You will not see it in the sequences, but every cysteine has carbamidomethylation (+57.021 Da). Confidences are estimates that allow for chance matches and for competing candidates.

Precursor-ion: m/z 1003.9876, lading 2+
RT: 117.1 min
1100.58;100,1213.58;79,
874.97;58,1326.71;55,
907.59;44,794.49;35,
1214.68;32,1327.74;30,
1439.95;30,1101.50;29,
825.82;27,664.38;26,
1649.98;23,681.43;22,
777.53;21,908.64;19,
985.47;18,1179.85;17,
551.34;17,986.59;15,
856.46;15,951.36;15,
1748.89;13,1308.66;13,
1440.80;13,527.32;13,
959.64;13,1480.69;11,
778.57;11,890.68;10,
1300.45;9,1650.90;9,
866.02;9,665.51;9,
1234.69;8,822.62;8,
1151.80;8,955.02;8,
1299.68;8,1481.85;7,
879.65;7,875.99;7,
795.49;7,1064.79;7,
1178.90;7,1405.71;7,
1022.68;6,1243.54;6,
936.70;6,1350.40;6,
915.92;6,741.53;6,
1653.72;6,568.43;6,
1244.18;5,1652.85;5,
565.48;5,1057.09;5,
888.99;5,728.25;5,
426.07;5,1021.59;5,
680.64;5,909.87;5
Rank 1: GDANPILLIDEDDVTAGHAA, probability 99%
Modifications: none; Precursor error: +0.7 ppm; Intensity explained: 75%; Precursor neutral mass: 2005.961 Da; Cleavage: one end was not made by the enzyme
Ion assignments:
1100.58;100 (y11),1213.58;79 (y12),
874.97;58 (?),1326.71;55 (y13),
907.59;44 (b9),794.49;35 (b8),
1214.68;32 (y12 iso1),1327.74;30 (y13 iso1),
1439.95;30 (y14),1101.50;29 (y11 iso1),
825.82;27 (y16^2),664.38;26 (b7-17),
1649.98;23 (y16),681.43;22 (b7),
777.53;21 (b8-17),908.64;19 (b9 iso1),
985.47;18 (y10),1179.85;17 (?),
551.34;17 (b6-17),986.59;15 (?),
856.46;15 (y9),951.36;15 (?),
1748.89;13 (?),1308.66;13 (y13-18),
1440.80;13 (y14 iso1),527.32;13 (y6),
959.64;13 (b19^2),1480.69;11 (b14),
778.57;11 (b8-17 iso1),890.68;10 (b9-17),
1300.45;9 (?),1650.90;9 (y16 iso1),
866.02;9 (?),665.51;9 (b7-17 iso1),
1234.69;8 (?),822.62;8 (?),
1151.80;8 (b11),955.02;8 (?),
1299.68;8 (?),1481.85;7 (b14 iso1),
879.65;7 (a9),875.99;7 (?),
795.49;7 (b8 iso1),1064.79;7 (?),
1178.90;7 (?),1405.71;7 (?),
1022.68;6 (b10),1243.54;6 (?),
936.70;6 (?),1350.40;6 (?),
915.92;6 (?),741.53;6 (y8),
1653.72;6 (b16 iso1),568.43;6 (b6),
1244.18;5 (?),1652.85;5 (b16),
565.48;5 (?),1057.09;5 (?),
888.99;5 (?),728.25;5 (?),
426.07;5 (?),1021.59;5 (?),
680.64;5 (?),909.87;5 (?)

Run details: Organism(s): Bacillus subtilis subsp. subtilis str. 168. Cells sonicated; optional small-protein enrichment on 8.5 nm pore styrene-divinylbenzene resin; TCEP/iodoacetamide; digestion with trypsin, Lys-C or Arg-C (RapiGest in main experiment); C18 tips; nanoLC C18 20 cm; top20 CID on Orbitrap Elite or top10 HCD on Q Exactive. Peptides were generated by digestion with trypsin. The technique used to fragment the peptides was CID. Fragments were measured at unit resolution, so match them within 0.5 m/z.